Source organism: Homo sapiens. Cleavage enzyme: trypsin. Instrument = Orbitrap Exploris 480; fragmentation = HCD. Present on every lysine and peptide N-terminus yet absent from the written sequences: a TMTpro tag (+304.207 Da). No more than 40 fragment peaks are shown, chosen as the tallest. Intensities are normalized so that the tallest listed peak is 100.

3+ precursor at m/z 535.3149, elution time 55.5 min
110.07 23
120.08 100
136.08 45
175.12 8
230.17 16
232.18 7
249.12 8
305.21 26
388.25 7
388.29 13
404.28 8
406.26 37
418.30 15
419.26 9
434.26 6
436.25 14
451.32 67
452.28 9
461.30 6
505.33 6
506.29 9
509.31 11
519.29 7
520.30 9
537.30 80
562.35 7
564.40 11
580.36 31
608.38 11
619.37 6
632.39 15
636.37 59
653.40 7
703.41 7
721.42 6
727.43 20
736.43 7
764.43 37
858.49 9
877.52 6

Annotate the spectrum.
451.32 y1
580.36 y2
727.43 y3
406.26 b1
537.30 b2
636.37 b3
764.43 b4
877.52 b5
562.35 y2-H2O
519.29 b2-H2O
509.31 a2
608.38 a3
736.43 a4
120.08 imm F
305.21 tag ion

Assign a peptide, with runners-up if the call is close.
TMVQLFEK
Confidence: near certain, 99%

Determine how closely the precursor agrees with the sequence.
Using the theoretical m/z of 535.3173, one obtains an error of -4.5 ppm.

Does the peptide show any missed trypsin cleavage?
No.

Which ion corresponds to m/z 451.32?
The m/z 451.32 peak is y1, meaning the last residue (K), charge 1+.